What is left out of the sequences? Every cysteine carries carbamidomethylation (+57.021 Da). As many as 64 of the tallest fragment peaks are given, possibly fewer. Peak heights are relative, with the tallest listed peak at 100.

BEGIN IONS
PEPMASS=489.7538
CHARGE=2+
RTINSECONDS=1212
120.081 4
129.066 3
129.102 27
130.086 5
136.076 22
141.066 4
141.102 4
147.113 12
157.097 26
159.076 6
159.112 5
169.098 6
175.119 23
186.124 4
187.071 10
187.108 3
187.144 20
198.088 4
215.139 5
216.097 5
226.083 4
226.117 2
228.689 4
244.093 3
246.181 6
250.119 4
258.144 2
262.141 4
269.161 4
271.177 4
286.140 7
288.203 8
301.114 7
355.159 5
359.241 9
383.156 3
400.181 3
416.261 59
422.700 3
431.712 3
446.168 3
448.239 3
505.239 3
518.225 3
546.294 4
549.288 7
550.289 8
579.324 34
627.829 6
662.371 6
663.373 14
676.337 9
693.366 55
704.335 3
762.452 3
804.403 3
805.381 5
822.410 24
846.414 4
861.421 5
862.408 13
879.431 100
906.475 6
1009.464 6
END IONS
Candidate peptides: {"VGENYGAIR": "99%"}
Modifications: none
Molecular formula: C42H67N13O14
Calculated mass: 977.4930 Da
Mass error: +0.0 ppm
Explained intensity: 71%
Backbone bonds with an ion: 8 of 8
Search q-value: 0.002
Annotated peaks: {"175.12": "y1", "288.20": "y2", "359.24": "y3", "416.26": "y4", "579.32": "y5", "693.37": "y6", "822.41": "y7", "879.43": "y8", "157.10": "b2", "286.14": "b3", "400.18": "b4", "271.18": "y2-17", "676.34": "y6-17", "805.38": "y7-17", "861.42": "y8-18", "862.41": "y8-17", "383.16": "b4-17", "129.10": "a2", "258.14": "a3", "129.07": "internal GA", "159.08": "internal GE-28", "187.07": "internal GE", "216.10": "internal EN-28", "226.08": "internal EN-18", "244.09": "internal EN", "301.11": "internal GEN", "136.08": "Imm-Y"}

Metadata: For digestion, trypsin was used. Mass spectrometer: Q Exactive HF. Fragmentation method: HCD.